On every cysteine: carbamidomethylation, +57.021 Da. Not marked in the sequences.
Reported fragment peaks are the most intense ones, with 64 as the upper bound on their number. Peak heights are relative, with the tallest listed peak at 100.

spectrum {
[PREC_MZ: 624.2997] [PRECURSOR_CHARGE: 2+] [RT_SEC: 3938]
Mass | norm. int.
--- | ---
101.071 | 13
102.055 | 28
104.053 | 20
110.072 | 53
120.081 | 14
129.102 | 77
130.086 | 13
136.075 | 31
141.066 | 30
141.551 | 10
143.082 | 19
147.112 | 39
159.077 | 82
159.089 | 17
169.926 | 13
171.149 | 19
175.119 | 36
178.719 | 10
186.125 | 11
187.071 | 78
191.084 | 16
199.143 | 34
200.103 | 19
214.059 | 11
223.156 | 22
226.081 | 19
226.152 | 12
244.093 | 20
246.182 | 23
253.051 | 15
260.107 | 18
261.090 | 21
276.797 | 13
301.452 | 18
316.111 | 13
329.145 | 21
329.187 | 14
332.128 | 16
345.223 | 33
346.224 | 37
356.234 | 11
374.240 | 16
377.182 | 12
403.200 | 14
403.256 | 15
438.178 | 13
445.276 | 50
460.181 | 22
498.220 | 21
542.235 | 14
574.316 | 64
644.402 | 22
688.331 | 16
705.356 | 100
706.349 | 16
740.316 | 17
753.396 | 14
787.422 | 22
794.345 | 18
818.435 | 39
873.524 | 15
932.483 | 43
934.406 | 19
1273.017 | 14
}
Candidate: GEENLMEAQVK, secure, 99%
Mods: none
Theoretical neutral mass: 1246.5864 Da
Error: -1.2 ppm
Bond coverage: 9 of 10
Measured neutral mass: 1246.585 Da
Order taken from the database: G1-E2
Peak labels: 705.356: y6, 159.077: a2, 187.071: b2, 129.102: y1-H2O, 574.316: y5, 445.276: y4, 932.483: y8, 147.112: y1, 818.435: y7, 102.055: imm(E), 246.182: y2, 460.181: internal-MEAQ, 329.145: internal-EAQ, 104.053: imm(M), 688.331: y6-NH3, 374.240: y3, 332.128: internal-MEA, 130.086: y1-NH3, 101.071: imm(Q), 316.111: b3

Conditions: Species sampled: Sus scrofa domesticus. The digest was prepared with trypsin. The mass spectrometer used was Q Exactive HF, with HCD as the fragmentation method.